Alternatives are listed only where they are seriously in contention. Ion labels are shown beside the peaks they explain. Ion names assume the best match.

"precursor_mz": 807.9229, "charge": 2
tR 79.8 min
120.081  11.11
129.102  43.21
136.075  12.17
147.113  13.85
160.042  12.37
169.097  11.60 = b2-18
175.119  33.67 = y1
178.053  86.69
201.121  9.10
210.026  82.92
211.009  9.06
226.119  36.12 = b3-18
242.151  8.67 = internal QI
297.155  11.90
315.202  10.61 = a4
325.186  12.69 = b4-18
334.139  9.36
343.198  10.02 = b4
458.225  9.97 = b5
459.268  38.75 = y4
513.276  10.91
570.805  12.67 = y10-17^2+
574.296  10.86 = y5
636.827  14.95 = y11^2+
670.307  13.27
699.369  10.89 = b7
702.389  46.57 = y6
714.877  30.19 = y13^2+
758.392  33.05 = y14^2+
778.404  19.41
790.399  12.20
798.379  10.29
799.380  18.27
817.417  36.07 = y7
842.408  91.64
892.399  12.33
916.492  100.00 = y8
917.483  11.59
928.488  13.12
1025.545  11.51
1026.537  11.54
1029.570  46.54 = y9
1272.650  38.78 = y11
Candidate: VSGVDQIVDKDNGIR
Confidence: 99%
Bonds covered: 11 of 14; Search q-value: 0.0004; Protein match: acetyl-CoA C-acyltransferase (Mtpbeta, O77466); Protein's organism: Drosophila melanogaster; Order not shown by the fragments: G3-V4, N12-I14

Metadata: Species of origin: Drosophila melanogaster. Conditions of this sample: material: whole larvae lysate; extract: anti-Myc immunoprecipitation. The proteins were cleaved with trypsin. Mass spectrometer used: Q Exactive.